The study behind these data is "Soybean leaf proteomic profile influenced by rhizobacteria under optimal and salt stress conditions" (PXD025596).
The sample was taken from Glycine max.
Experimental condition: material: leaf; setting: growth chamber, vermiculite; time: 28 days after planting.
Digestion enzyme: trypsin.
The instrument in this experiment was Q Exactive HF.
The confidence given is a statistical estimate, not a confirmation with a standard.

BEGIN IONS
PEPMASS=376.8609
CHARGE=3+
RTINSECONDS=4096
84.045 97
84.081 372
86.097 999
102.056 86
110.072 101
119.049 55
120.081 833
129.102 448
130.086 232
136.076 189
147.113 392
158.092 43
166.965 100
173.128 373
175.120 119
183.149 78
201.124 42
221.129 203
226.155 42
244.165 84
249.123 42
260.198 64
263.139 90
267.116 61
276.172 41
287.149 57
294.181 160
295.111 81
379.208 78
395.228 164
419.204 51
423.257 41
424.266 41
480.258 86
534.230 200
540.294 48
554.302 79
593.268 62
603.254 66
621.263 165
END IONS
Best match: FRDDSLTFK [0.99]
Mods: none
Molecular formula: C51H77N13O16
Monoisotopic mass: 1127.5611 Da
Error: -0.2 ppm
Cleavages seen: 6 of 8
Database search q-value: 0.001
Residues whose order the peaks leave open: F1-D3
Labelled peaks: immonium K-NH3 at 84.081 | immonium L/I at 86.097 | immonium F at 120.081 | y1-H2O at 129.102 | y1-NH3 at 130.086 | y1 at 147.113 | internal SL-CO at 173.128 | internal SL at 201.124 | internal TF-CO at 221.129 | internal TF at 249.123 | y2-H2O at 276.172 | b2-NH3 at 287.149 | y2 at 294.181 | y3 at 395.228 | b3 at 419.204 | b4 at 534.230 | a5 at 593.268 | b5-H2O at 603.254 | b5 at 621.263